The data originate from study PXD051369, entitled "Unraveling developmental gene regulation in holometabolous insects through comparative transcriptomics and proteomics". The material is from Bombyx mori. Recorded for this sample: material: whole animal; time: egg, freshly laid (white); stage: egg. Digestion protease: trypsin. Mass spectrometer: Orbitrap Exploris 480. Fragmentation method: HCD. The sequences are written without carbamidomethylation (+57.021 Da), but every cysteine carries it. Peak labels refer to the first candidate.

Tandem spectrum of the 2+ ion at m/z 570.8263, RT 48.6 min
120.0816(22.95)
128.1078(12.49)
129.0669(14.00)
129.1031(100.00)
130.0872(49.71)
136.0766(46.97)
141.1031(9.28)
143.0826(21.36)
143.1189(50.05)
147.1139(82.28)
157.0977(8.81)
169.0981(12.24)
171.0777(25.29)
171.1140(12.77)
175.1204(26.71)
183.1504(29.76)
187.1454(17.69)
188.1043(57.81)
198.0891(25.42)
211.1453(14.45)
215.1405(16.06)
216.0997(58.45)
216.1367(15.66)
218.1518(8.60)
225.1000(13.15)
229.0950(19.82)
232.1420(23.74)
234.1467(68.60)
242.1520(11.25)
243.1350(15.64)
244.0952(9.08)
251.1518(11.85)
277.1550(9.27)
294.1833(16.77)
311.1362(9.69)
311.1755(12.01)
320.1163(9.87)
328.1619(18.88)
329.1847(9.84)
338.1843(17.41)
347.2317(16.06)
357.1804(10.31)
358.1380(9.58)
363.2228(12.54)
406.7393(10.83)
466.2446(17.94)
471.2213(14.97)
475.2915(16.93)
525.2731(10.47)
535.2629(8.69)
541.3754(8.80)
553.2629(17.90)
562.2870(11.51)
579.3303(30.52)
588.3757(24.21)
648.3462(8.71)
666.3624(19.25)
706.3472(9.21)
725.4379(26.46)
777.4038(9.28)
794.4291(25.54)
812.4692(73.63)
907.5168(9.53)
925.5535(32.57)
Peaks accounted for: [(147.1139, "y1"), (234.1467, "y2"), (347.2317, "y3"), (475.2915, "y4"), (588.3757, "y5"), (725.4379, "y6"), (363.2228, "y6²⁺"), (812.4692, "y7"), (406.7393, "y7²⁺"), (925.5535, "y8"), (216.0997, "b2"), (329.1847, "b3"), (666.3624, "b6"), (794.4291, "b7"), (129.1031, "y1-H2O"), (130.0872, "y1-NH3"), (216.1367, "y2-H2O"), (198.0891, "b2-H2O"), (311.1755, "b3-H2O"), (535.2629, "b5-H2O"), (648.3462, "b6-H2O"), (188.1043, "a2"), (187.1454, "int TL-CO"), (215.1405, "int TL"), (225.1000, "int SH"), (242.1520, "int LQ"), (251.1518, "int HL"), (338.1843, "int LSH"), (466.2446, "int SHLQ")]
First choice: NTLSHLQISK
Reliability: 99%
Alternatives: none close
Mods: none
Elemental formula: C49H85N15O16
Mass error: +7.2 ppm
Matched intensity: 59%
Backbone bonds with an ion: 8 of 9
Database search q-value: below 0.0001
Observed mass: 1139.638 Da
Stretches of unproven order: N1-T2